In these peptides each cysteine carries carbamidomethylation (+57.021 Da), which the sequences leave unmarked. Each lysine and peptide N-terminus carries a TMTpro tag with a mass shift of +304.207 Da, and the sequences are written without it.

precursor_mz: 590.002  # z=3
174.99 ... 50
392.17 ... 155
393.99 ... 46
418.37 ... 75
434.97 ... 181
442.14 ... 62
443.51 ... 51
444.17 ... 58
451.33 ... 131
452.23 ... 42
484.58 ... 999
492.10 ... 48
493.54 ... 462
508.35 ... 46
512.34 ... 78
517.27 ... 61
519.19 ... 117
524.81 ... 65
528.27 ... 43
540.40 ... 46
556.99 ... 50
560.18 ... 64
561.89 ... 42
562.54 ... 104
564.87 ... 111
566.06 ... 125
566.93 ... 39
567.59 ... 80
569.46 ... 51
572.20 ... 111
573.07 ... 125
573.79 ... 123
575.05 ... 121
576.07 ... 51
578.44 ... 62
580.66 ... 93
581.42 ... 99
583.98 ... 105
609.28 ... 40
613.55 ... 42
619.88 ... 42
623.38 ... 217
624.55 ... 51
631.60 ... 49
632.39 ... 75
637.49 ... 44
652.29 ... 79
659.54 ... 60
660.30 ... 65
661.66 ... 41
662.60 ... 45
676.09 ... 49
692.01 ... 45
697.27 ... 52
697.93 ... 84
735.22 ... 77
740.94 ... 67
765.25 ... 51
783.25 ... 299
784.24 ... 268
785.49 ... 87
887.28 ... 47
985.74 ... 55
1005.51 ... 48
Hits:
#1 IPQAATVCGDK	high
Chemical formula: C64[13C]14H132N16[15N]4O23S; Calculated mass: 1766.9846 Da; Matched intensity: 42%; Bond coverage: 4 of 10; Species: Mus musculus; Measured neutral mass: 1766.984 Da; Order not fixed by the main ion series: P2-V7, G9-D10
What each peak is:
174.99 ... 50 [n/a]
392.17 ... 155 [y(4)++]
393.99 ... 46 [n/a]
418.37 ... 75 [b(1)+]
434.97 ... 181 [b(6)-H2O++]
442.14 ... 62 [n/a]
443.51 ... 51 [n/a]
444.17 ... 58 [n/a]
451.33 ... 131 [y(1)+]
452.23 ... 42 [y(1)+ isotope]
484.58 ... 999 [b(7)-H2O++]
492.10 ... 48 [n/a]
493.54 ... 462 [b(7)++]
508.35 ... 46 [n/a]
512.34 ... 78 [n/a]
517.27 ... 61 [n/a]
519.19 ... 117 [n/a]
524.81 ... 65 [n/a]
528.27 ... 43 [n/a]
540.40 ... 46 [n/a]
556.99 ... 50 [n/a]
560.18 ... 64 [n/a]
561.89 ... 42 [n/a]
562.54 ... 104 [n/a]
564.87 ... 111 [n/a]
566.06 ... 125 [n/a]
566.93 ... 39 [n/a]
567.59 ... 80 [n/a]
569.46 ... 51 [n/a]
572.20 ... 111 [n/a]
573.07 ... 125 [n/a]
573.79 ... 123 [b(8)++]
575.05 ... 121 [n/a]
576.07 ... 51 [n/a]
578.44 ... 62 [n/a]
580.66 ... 93 [n/a]
581.42 ... 99 [n/a]
583.98 ... 105 [prec-H2O+++]
609.28 ... 40 [n/a]
613.55 ... 42 [n/a]
619.88 ... 42 [n/a]
623.38 ... 217 [y(3)+]
624.55 ... 51 [y(3)+ isotope]
631.60 ... 49 [n/a]
632.39 ... 75 [n/a]
637.49 ... 44 [n/a]
652.29 ... 79 [n/a]
659.54 ... 60 [b(10)++]
660.30 ... 65 [n/a]
661.66 ... 41 [n/a]
662.60 ... 45 [n/a]
676.09 ... 49 [y(10)++]
692.01 ... 45 [n/a]
697.27 ... 52 [n/a]
697.93 ... 84 [n/a]
735.22 ... 77 [n/a]
740.94 ... 67 [n/a]
765.25 ... 51 [n/a]
783.25 ... 299 [n/a]
784.24 ... 268 [n/a]
785.49 ... 87 [n/a]
887.28 ... 47 [n/a]
985.74 ... 55 [b(7)+]
1005.51 ... 48 [n/a]

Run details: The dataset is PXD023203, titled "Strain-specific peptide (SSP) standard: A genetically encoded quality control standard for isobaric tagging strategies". The sample analysed here came from Mus musculus. The proteins had been digested by trypsin. For these measurements the instrument was Orbitrap Eclipse and fragmentation was done by CID. Fragment masses are of low resolution, good to about 0.5 m/z.